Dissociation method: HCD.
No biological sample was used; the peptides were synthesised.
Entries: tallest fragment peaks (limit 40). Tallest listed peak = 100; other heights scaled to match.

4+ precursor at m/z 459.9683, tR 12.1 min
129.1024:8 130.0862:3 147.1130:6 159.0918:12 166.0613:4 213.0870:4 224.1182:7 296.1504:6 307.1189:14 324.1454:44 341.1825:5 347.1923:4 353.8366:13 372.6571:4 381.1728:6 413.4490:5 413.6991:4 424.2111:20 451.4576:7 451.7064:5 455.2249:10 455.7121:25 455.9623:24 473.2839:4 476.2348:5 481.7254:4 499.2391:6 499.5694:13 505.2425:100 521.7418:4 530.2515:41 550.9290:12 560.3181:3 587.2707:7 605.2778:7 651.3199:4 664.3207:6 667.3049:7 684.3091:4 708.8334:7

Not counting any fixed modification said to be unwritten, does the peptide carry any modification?
No, nothing to report.

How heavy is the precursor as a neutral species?
Using (m/z − 1.00728) × 4, the mass is 1835.844 Da.

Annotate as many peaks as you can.
y1+ +K 147.1130
y3+ +AE 347.1923
y4+ +E 476.2348
y5+ +E 605.2778
y7++ +NK 424.2111
y8++ +D 481.7254
y9++ +P 530.2515
y9+++ 353.8366
y10++ +N 587.2707
y11++ +K 651.3199
y12++ +D 708.8334
y13+++ +P 505.2425
y14+++ +H 550.9290
y14++++ 413.4490
b2+ +WH 324.1454
b5+ +PDK 664.3207
y1-H2O+ 129.1024
y1-NH3+ 130.0862
y9-NH3++ 521.7418
b6-NH3++ 381.1728
a2+ 296.1504
prec-NH3++++ 455.7121
internal PD 213.0870
internal PDK 341.1825
internal PDKN 455.2249
internal PDKNPD 667.3049
immonium W 159.0918
y14++++ isotope 413.6991
prec-NH3++++ isotope 455.9623

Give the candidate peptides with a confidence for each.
{"WHPDKNPDNKEEAEK": "secure, 99%"}